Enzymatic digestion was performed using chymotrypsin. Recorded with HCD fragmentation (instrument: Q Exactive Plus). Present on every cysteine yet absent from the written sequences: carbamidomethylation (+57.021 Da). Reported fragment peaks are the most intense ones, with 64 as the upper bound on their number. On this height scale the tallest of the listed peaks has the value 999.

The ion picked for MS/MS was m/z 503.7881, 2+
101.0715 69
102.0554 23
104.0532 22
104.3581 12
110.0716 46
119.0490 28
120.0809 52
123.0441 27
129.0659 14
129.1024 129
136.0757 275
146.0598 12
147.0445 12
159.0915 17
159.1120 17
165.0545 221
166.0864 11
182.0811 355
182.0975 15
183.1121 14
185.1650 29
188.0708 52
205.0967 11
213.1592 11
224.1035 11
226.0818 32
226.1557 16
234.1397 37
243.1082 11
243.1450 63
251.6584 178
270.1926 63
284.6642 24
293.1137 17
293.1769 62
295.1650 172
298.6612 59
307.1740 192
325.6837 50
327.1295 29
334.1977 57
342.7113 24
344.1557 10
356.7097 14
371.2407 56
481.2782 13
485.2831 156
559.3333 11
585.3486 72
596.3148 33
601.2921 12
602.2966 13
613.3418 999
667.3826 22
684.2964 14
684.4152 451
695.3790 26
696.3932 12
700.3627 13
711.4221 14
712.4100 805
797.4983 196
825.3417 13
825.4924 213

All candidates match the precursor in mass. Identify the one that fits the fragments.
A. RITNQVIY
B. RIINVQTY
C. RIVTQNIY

Option A: RITNQVIY.

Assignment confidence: 99%
Labelled peaks:
b5: 613.34
b6: 712.41
a6: 684.42
y1: 182.08
imm(Y): 136.08
b7: 825.49
a7: 797.50
b5²⁺: 307.17
y2: 295.17
b4: 485.28
a5: 585.35
imm(Q): 101.07
b2: 270.19
b4²⁺: 243.15
b5-NH3²⁺: 298.66
b3: 371.24
b4-H2O²⁺: 234.14
b5-NH3: 596.31
int(VI-CO): 185.17
b6-NH3: 695.38
b6²⁺: 356.71
int(VI): 213.16
int(NQ): 243.11
int(TNQ): 344.16